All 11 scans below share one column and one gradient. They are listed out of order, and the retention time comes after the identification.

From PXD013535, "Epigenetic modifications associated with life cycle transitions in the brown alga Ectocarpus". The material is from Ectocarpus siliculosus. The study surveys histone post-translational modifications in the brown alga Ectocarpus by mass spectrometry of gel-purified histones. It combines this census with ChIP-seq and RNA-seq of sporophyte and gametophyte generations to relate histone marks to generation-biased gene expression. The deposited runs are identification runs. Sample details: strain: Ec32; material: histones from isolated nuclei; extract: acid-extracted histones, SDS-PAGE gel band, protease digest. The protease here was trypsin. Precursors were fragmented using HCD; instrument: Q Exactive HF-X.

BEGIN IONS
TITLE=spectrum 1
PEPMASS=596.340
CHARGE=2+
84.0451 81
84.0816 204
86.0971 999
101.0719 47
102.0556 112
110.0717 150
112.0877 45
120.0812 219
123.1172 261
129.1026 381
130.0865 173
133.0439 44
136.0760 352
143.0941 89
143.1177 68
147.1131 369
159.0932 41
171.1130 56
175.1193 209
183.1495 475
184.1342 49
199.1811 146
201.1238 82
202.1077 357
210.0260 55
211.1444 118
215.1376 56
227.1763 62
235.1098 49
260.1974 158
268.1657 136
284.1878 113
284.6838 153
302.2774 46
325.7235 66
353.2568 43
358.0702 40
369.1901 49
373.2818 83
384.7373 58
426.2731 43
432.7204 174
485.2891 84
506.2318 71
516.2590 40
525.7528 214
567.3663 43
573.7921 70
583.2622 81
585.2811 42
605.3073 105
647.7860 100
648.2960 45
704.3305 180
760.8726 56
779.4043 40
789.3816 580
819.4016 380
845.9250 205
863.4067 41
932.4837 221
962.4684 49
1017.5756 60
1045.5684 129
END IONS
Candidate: RFSDVVDLLK [98%]
Assignments: 84.08 -> immonium K-17 | 86.10 -> immonium L/I | 112.09 -> immonium R-17 | 120.08 -> immonium F | 129.10 -> y1-18 | 130.09 -> y1-17 | 147.11 -> y1 | 260.20 -> y2 | 373.28 -> y3 | 506.23 -> b4 | 605.31 -> b5 | 819.40 -> b7 | 932.48 -> b8 | 1017.58 -> a9 | 1045.57 -> b9
Eluted at 64.1 min

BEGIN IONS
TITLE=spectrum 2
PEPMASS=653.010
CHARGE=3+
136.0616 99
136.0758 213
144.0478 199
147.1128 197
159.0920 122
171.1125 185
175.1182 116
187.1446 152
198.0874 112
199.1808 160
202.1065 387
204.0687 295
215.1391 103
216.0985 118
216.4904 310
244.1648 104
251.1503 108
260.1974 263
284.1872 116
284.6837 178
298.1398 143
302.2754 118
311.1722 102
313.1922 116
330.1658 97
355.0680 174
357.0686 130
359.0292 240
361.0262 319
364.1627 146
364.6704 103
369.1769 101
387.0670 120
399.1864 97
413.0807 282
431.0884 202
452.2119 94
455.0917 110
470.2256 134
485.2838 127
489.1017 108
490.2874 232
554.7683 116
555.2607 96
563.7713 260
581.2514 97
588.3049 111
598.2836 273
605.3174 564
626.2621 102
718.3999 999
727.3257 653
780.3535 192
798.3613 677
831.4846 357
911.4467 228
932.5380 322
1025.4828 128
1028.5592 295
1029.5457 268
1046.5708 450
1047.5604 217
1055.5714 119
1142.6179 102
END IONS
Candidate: TPAEAQEAINTLLDTELK [98%]
Assignments: 147.11 -> y1 | 171.11 -> a2 | 187.14 -> int(TL-28) | 198.09 -> int(NT-18) | 215.14 -> int(TL) | 216.10 -> int(NT) | 260.20 -> y2 | 298.14 -> int(PAE) | 330.17 -> int(LDT) | 369.18 -> int(PAEA) | 399.19 -> b4 | 452.21 -> b5-18 | 470.23 -> b5 | 490.29 -> y4 | 581.25 -> b6-17 | 598.28 -> b6 | 605.32 -> y5 | 718.40 -> y6 | 727.33 -> b7 | 780.35 -> b8-18 | 798.36 -> b8 | 831.48 -> y7 | 911.45 -> b9 | 932.54 -> y8 | 1025.48 -> b10 | 1028.56 -> y9-18 | 1029.55 -> y9-17 | 1046.57 -> y9 | 1142.62 -> y10-17
Eluted at 86.8 min

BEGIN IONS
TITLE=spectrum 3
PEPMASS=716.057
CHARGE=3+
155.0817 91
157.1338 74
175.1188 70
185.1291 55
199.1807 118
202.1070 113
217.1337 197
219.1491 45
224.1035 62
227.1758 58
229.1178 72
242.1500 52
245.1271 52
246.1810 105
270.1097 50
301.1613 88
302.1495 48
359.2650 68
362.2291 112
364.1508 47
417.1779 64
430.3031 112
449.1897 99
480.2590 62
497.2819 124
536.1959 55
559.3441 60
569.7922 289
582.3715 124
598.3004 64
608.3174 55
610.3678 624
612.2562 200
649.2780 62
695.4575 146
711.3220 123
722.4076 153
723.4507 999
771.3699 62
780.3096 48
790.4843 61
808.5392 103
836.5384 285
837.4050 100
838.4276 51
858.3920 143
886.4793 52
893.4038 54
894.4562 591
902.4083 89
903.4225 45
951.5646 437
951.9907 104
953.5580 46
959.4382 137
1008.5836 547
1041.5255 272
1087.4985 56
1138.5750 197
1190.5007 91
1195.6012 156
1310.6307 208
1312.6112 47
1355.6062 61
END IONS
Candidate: SGRPVILIDGPFGDYEALVK [99%]
Assignments: 155.08 -> int(GP) | 157.13 -> int(AL-28) | 185.13 -> int(AL) | 199.18 -> int(IL-28) | 217.13 -> int(PF-28) | 227.18 -> int(IL) | 229.12 -> int(ID) | 245.13 -> int(PF) | 246.18 -> y2 | 270.11 -> int(DGP) | 301.16 -> b3 | 302.15 -> int(GPF) | 359.27 -> y3 | 362.23 -> b7^2 | 364.15 -> int(YEA) | 417.18 -> int(DGPF) | 430.30 -> y4 | 480.26 -> b5-17 | 497.28 -> b5 | 559.34 -> y5 | 569.79 -> y10^2 | 582.37 -> a6 | 598.30 -> y11^2 | 610.37 -> b6 | 695.46 -> a7 | 722.41 -> y6 | 723.45 -> b7 | 808.54 -> a8 | 836.54 -> b8 | 894.46 -> y8 | 951.56 -> b9 | 1008.58 -> b10 | 1041.53 -> y9 | 1138.58 -> y10 | 1195.60 -> y11 | 1310.63 -> y12
Eluted at 81.7 min

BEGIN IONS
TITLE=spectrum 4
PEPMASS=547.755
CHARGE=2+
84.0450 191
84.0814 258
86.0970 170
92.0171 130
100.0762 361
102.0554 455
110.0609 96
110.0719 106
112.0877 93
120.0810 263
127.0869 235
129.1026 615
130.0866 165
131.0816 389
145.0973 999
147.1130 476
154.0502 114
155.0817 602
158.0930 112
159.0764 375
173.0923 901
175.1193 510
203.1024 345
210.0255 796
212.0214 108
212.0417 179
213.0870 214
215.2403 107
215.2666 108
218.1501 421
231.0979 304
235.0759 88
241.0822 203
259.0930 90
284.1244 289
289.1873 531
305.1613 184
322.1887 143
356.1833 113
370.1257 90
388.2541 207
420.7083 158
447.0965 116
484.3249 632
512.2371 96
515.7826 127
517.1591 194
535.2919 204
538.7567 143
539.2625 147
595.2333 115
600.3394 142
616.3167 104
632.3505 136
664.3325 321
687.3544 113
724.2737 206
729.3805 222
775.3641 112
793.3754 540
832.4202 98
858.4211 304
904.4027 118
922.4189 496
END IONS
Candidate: ATEEEM(+15.99)VAAK [99%]
Assignments: 84.05 -> immonium E-18 | 84.08 -> immonium K-17 | 102.06 -> immonium E | 129.10 -> y1-18 | 130.09 -> y1-17 | 145.10 -> a2 | 147.11 -> y1 | 155.08 -> b2-18 | 173.09 -> b2 | 218.15 -> y2 | 284.12 -> b3-18 | 289.19 -> y3 | 388.25 -> y4 | 512.24 -> y9^2 | 535.29 -> y5 | 600.34 -> y6-64 | 664.33 -> y6 | 729.38 -> y7-64 | 775.36 -> y7-18 | 793.38 -> y7 | 858.42 -> y8-64 | 904.40 -> y8-18 | 922.42 -> y8
Eluted at 21.1 min

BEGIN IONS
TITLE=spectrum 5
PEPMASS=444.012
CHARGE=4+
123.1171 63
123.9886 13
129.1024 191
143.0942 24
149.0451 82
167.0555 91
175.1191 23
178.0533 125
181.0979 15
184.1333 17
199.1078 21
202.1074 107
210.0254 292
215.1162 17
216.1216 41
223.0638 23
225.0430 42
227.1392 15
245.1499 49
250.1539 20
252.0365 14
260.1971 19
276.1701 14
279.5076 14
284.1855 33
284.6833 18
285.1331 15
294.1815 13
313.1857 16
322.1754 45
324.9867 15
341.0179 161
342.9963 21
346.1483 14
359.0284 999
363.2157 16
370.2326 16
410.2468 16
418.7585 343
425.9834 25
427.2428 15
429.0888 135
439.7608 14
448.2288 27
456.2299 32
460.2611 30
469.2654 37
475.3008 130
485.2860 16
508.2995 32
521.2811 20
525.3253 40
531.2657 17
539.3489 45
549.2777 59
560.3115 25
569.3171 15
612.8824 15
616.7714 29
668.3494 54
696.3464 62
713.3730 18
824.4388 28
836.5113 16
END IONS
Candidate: RFSGTFKLPTIPRPR [99%]
Assignments: 175.12 -> y1 | 279.51 -> y7^3 | 363.22 -> a3 | 370.23 -> y6^2 | 410.25 -> y7-17^2 | 418.76 -> y7^2 | 439.76 -> p-17^4 | 448.23 -> b4 | 460.26 -> b8-18^2 | 469.27 -> b8^2 | 475.30 -> y8^2 | 508.30 -> y4-17 | 521.28 -> a5 | 525.33 -> y4 | 531.27 -> b5-18 | 539.35 -> y9^2 | 549.28 -> b5 | 612.88 -> y10^2 | 668.35 -> a6 | 696.35 -> b6 | 824.44 -> b7 | 836.51 -> y7
Eluted at 49.8 min

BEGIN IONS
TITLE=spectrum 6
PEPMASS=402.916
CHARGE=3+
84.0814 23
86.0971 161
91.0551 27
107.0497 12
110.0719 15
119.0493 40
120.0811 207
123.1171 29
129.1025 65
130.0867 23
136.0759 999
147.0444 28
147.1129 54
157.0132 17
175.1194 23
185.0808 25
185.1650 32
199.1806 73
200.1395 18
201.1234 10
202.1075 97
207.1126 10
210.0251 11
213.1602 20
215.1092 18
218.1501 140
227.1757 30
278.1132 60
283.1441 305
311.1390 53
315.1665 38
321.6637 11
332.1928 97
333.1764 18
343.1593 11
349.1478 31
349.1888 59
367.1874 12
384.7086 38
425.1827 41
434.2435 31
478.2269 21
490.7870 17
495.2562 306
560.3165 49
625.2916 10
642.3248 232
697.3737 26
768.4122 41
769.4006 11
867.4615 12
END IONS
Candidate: ILIVAHGNTIR [99%]
Assignments: 86.10 -> immonium L/I | 110.07 -> immonium H | 175.12 -> y1 | 199.18 -> a2 | 227.18 -> b2 | 349.19 -> y6^2 | 384.71 -> y7^2 | 434.24 -> y8^2 | 490.79 -> y9^2 | 560.32 -> y5 | 697.37 -> y6 | 768.41 -> y7
Eluted at 37.5 min

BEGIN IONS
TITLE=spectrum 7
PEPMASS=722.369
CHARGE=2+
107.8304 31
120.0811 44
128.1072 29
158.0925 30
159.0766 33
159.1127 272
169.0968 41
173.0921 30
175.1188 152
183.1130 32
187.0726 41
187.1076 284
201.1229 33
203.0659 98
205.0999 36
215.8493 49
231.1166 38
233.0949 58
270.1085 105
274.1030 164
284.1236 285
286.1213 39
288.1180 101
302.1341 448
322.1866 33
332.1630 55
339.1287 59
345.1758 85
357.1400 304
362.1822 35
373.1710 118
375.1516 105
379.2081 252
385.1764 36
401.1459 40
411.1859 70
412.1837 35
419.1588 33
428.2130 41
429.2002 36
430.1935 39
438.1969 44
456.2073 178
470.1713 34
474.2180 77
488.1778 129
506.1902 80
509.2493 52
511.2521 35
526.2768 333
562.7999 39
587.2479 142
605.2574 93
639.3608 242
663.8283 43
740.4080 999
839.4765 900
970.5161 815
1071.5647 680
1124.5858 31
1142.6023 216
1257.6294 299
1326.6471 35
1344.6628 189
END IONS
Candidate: VSDATMVTLFGFR [99%]
Assignments: 120.08 -> immonium F | 158.09 -> y1-17 | 159.08 -> int(DA-28) | 159.11 -> a2 | 169.10 -> b2-18 | 173.09 -> int(AT) | 175.12 -> y1 | 183.11 -> int(VT-18) | 187.07 -> int(DA) | 187.11 -> b2 | 201.12 -> int(VT) | 203.07 -> int(SD) | 205.10 -> int(TM-28) | 231.12 -> int(MV) | 233.09 -> int(TM) | 270.11 -> int(DAT-18) | 274.10 -> int(SDA) | 284.12 -> b3-18 | 288.12 -> int(DAT) | 302.13 -> b3 | 322.19 -> y2 | 332.16 -> int(TMV) | 345.18 -> a4 | 362.18 -> y3-17 | 373.17 -> b4 | 375.15 -> int(SDAT) | 379.21 -> y3 | 419.16 -> int(DATM) | 456.21 -> b5-18 | 474.22 -> b5 | 509.25 -> y4-17 | 526.28 -> y4 | 562.80 -> y10-18^2 | 587.25 -> b6-18 | 605.26 -> b6 | 639.36 -> y5 | 663.83 -> y12-18^2 | 740.41 -> y6 | 839.48 -> y7 | 970.52 -> y8 | 1071.56 -> y9 | 1124.59 -> y10-18 | 1142.60 -> y10 | 1257.63 -> y11 | 1326.65 -> y12-18 | 1344.66 -> y12
Eluted at 85.3 min

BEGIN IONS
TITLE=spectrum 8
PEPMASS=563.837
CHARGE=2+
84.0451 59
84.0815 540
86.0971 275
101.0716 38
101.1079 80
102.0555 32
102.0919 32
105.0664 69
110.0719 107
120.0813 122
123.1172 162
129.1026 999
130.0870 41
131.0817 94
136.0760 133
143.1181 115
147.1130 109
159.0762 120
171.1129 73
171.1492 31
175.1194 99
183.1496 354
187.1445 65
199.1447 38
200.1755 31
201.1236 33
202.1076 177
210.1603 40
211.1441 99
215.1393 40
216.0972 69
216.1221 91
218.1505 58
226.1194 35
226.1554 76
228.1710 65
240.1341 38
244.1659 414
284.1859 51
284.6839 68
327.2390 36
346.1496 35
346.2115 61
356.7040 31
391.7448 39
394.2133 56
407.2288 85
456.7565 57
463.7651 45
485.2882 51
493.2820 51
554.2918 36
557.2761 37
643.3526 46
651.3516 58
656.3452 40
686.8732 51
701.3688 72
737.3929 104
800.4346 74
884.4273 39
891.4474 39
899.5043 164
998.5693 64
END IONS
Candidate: KVVVFFYPK [99%]
Assignments: 84.08 -> immonium K-17 | 101.11 -> a1 | 120.08 -> immonium F | 129.10 -> y1-18 | 130.09 -> y1-17 | 136.08 -> immonium Y | 147.11 -> y1 | 200.18 -> a2 | 210.16 -> b2-18 | 211.14 -> b2-17 | 226.16 -> y2-18 | 228.17 -> b2 | 244.17 -> y2 | 327.24 -> b3 | 346.21 -> int(VVF) | 394.21 -> int(VFF) | 407.23 -> y3 | 493.28 -> int(VVFF) | 557.28 -> int(VFFY) | 701.37 -> y5 | 800.43 -> y6 | 899.50 -> y7 | 998.57 -> y8
Eluted at 52.4 min

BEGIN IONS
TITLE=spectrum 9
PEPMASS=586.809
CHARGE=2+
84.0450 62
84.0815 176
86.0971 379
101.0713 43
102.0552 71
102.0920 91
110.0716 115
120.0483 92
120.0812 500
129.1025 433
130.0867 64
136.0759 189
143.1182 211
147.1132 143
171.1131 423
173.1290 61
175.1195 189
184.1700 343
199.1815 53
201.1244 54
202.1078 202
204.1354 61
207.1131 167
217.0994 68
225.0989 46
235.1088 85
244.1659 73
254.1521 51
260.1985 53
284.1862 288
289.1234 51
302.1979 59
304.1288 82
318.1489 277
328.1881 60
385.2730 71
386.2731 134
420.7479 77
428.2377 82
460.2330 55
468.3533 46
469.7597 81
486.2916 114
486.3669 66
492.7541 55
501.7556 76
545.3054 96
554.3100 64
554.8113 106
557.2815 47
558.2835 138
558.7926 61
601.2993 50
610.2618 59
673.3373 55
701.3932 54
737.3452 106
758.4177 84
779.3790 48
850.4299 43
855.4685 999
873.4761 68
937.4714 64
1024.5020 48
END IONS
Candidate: GIM(+15.99)PGGVSSPVR [99%]
Assignments: 86.10 -> immonium L/I | 143.12 -> a2 | 171.11 -> b2 | 175.12 -> y1 | 254.15 -> b3-64 | 318.15 -> b3 | 428.24 -> y9^2 | 469.76 -> y10-64^2 | 492.75 -> y10-18^2 | 501.76 -> y10^2 | 545.31 -> y5 | 554.81 -> p-64^2 | 701.39 -> y7 | 758.42 -> y8 | 855.47 -> y9
Eluted at 39.1 min

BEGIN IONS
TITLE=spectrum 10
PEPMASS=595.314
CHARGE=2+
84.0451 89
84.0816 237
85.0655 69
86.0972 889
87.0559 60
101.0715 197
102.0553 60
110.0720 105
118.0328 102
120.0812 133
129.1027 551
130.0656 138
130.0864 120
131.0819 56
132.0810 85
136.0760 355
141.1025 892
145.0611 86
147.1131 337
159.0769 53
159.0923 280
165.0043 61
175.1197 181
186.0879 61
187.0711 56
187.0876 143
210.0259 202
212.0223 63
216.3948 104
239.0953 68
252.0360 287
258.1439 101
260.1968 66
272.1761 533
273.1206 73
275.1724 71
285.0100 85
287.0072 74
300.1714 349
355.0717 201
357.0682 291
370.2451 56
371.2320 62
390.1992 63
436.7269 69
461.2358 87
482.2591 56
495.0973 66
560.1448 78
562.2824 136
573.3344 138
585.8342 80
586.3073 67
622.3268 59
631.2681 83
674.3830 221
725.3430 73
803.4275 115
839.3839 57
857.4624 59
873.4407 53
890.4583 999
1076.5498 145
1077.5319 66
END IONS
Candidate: IWSETGQQIK [99%]
Assignments: 84.05 -> immonium E-18 | 84.08 -> immonium K-17 | 86.10 -> immonium L/I | 101.07 -> immonium Q | 102.06 -> immonium E | 129.10 -> y1-18 | 130.09 -> y1-17 | 131.08 -> int(TG-28) | 147.11 -> y1 | 159.08 -> int(TG) | 159.09 -> immonium W | 186.09 -> int(GQ) | 260.20 -> y2 | 272.18 -> a2 | 300.17 -> b2 | 370.25 -> y3-18 | 371.23 -> y3-17 | 436.73 -> y8-18^2 | 573.33 -> y5 | 586.31 -> p-18^2 | 674.38 -> y6 | 803.43 -> y7 | 873.44 -> y8-17 | 890.46 -> y8
Eluted at 38.5 min

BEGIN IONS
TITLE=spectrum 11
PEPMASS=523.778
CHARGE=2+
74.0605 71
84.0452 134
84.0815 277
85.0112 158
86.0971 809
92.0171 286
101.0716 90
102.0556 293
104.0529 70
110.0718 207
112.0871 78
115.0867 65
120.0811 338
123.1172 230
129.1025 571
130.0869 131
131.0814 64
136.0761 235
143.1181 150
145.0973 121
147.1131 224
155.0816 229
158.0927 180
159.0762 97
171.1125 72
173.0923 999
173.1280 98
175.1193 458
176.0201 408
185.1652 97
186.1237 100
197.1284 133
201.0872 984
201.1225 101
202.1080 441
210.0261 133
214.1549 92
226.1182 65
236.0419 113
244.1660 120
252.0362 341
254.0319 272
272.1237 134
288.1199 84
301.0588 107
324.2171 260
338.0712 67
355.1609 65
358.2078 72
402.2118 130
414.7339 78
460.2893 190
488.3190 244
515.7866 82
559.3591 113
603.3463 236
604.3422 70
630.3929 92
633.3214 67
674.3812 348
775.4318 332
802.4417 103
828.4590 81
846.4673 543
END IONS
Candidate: AEATADSLIR [99%]
Assignments: 74.06 -> immonium T | 84.05 -> immonium E-18 | 86.10 -> immonium L/I | 102.06 -> immonium E | 112.09 -> immonium R-17 | 158.09 -> y1-17 | 173.09 -> a2 | 173.13 -> int(SL-28) | 175.12 -> y1 | 201.09 -> b2 | 201.12 -> int(SL) | 272.12 -> b3 | 288.12 -> int(TAD) | 355.16 -> b4-18 | 414.73 -> y8-18^2 | 488.32 -> y4 | 603.35 -> y5 | 674.38 -> y6 | 775.43 -> y7 | 828.46 -> y8-18 | 846.47 -> y8
Eluted at 39.2 min